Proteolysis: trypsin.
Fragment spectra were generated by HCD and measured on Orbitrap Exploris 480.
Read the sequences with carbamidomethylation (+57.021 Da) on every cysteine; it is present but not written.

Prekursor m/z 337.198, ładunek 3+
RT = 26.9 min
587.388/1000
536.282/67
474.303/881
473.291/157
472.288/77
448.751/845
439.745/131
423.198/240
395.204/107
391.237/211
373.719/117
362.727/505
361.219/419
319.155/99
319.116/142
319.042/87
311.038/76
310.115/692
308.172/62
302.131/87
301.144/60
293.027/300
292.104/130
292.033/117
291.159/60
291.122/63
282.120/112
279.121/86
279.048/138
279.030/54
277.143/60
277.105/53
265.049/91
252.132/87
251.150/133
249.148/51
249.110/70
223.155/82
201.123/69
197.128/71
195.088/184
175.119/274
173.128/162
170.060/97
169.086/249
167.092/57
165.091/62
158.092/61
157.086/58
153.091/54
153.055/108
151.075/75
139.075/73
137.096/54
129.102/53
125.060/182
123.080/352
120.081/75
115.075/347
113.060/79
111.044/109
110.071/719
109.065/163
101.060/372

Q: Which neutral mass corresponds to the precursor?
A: The m/z less the proton mass (1.00728), all multiplied by 3, is 1008.572 Da.

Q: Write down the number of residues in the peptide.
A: It has 9 residues.

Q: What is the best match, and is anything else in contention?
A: IDGHLISVR, probability 99%

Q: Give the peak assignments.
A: 110.071 = H immonium; 158.092 = y1-NH3; 167.092 = GH-CO internal; 175.119 = y1; 195.088 = GH internal; 201.123 = a2; 223.155 = HL-CO internal; 251.150 = HL internal; 308.172 = GHL internal; 310.115 = DGH internal; 361.219 = y3; 362.727 = y6^2; 391.237 = y7^2; 395.204 = a4; 423.198 = b4; 439.745 = y8-H2O^2; 448.751 = y8^2; 474.303 = y4; 536.282 = b5; 587.388 = y5

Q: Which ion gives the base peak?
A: Peak at m/z 587.388, assigned y5: the last 5 residues (LISVR), charge 1+.

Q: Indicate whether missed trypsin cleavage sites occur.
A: None.

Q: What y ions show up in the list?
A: y1, y3, y4, y5, y6, y7 and y8.